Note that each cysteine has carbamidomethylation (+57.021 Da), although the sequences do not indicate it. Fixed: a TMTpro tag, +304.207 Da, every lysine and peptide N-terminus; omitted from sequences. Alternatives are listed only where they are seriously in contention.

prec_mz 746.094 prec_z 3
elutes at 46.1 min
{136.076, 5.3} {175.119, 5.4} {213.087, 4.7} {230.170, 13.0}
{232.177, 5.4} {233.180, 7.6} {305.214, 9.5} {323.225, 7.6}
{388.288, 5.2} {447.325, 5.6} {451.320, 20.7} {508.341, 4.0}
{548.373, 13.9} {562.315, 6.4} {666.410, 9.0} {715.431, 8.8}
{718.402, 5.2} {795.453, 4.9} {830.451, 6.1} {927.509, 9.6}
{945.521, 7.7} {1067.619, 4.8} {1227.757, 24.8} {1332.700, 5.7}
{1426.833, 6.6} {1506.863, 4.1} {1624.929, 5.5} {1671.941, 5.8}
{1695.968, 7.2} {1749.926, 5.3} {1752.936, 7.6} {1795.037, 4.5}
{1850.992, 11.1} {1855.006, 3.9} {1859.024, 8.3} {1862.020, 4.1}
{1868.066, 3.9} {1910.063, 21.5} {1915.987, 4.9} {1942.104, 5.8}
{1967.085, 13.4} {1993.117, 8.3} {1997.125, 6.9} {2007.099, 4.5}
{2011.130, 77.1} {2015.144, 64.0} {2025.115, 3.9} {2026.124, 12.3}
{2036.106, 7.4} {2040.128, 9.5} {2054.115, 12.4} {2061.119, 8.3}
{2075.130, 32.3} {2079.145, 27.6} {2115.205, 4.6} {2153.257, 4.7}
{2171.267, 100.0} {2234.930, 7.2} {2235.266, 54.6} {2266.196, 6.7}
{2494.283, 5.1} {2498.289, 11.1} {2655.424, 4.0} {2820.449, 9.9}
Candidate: M(ox)ISEIDKEGTGK, probability 90%
PTMs: oxidation on M1
Molecular formula: C78[13C]21H169N17[15N]6O31S
Theoretical neutral mass: 2235.2602 Da
Matched intensity: 11%
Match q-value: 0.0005
Neutral mass: 2235.260 Da
Residues whose order the peaks leave open: M1-I2, S3-D6, G9-T10
Assignments:
y6: 1227.757
y1: 451.320
intact tag: 305.214
y4: 666.410
b6-CH4SO: 945.521
y10: 1671.941
y5: 795.453
b8-CH4SO: 1506.863
y2: 508.341

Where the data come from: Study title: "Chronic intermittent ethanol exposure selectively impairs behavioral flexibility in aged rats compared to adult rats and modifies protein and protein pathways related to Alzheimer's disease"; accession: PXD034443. The biological material was derived from Rattus norvegicus. Sample conditions: material: hippocampus; time: aged (70 weeks old at start); tmt mix: ethanol gavage and water gavage rats; fraction: 2. Protein cleavage by trypsin. Which instrument? Q Exactive HF.